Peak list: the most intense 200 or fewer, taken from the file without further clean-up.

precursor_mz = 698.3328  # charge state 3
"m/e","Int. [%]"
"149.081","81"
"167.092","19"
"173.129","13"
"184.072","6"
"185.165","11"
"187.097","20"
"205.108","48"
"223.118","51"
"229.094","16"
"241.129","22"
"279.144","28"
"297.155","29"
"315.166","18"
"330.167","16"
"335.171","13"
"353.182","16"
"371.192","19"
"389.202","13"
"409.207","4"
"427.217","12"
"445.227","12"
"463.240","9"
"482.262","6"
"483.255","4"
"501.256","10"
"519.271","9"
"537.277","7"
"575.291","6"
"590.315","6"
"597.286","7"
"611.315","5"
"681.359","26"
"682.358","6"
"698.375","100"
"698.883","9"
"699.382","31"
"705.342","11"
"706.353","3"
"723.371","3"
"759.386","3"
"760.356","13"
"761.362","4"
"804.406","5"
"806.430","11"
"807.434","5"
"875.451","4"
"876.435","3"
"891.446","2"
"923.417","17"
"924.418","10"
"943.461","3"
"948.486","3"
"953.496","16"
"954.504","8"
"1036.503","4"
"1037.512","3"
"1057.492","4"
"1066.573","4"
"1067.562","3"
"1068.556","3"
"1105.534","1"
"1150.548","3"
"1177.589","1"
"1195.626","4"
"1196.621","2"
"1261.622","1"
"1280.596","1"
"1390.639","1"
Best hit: NNITDKQENIYYDTFSK (probable, 90%)
Modifications: none; Theoretical neutral mass: 2091.9749 Da; Mass error: +0.8 ppm; Intensity explained: 10%; Backbone bonds with an ion: 7 of 16; From protein: Succinyl-CoA ligase, putative (PF3D7_1437700, Q8IL89); Protein's organism: Plasmodium falciparum; Precursor neutral mass: 2091.977 Da
Matched peaks: 482.262 = y4, 597.286 = y5, 760.356 = y6, 923.417 = y7, 1036.503 = y8, 1150.548 = y9, 229.094 = b2, 1057.492 = b9, 761.362 = y6 13C, 924.418 = y7 13C, 1037.512 = y8 13C

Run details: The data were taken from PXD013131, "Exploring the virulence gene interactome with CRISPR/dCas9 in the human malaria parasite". The material is from Plasmodium falciparum 3D7. Recorded for this sample: strain: 3D7. The enzyme used for digestion was trypsin. Instrument and fragmentation method: Q Exactive HF-X, HCD.